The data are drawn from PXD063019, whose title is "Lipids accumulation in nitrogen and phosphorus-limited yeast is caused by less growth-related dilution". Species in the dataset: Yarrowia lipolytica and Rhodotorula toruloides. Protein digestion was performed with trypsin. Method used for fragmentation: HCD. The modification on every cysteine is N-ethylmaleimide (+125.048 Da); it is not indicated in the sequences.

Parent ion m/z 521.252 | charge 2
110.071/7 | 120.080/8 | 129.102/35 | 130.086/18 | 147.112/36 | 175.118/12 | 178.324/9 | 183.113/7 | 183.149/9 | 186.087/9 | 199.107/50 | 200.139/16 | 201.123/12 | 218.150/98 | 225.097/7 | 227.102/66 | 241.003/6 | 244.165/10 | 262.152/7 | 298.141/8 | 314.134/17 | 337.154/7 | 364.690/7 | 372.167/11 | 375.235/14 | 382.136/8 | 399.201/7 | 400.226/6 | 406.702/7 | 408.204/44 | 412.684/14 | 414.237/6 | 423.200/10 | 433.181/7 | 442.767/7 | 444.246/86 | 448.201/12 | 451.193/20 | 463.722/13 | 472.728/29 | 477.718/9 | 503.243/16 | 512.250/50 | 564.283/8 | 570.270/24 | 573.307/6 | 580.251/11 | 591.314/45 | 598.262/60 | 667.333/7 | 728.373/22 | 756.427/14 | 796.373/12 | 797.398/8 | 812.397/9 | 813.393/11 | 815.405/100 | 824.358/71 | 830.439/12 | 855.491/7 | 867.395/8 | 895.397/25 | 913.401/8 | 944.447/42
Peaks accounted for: 147.112 = y1, 218.150 = y2, 444.246 = y4, 591.314 = y5, 728.373 = y6, 364.690 = y6++, 815.405 = y7, 408.204 = y7++, 944.447 = y8, 472.728 = y8++, 227.102 = b2, 314.134 = b3, 451.193 = b4, 598.262 = b5, 824.358 = b7, 412.684 = b7++, 895.397 = b8, 448.201 = b8++, 129.102 = y1-H2O, 130.086 = y1-NH3, 200.139 = y2-H2O, 201.123 = y2-NH3, 573.307 = y5-H2O, 797.398 = y7-H2O, 399.201 = y7-H2O++, 463.722 = y8-H2O++, 433.181 = b4-H2O, 580.251 = b5-H2O, 199.107 = a2, 423.200 = a4, 570.270 = a5, 867.395 = a8, 512.250 = precursor-H2O++, 225.097 = int SH, 298.141 = int PEA, 372.167 = int SHF, 110.071 = immonium H, 120.080 = immonium F
Suggested sequence: PESHFPEAK (near certain)
Backbone bonds with an ion: 7 of 8
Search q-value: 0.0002
Residues the ladder does not order: P6-E7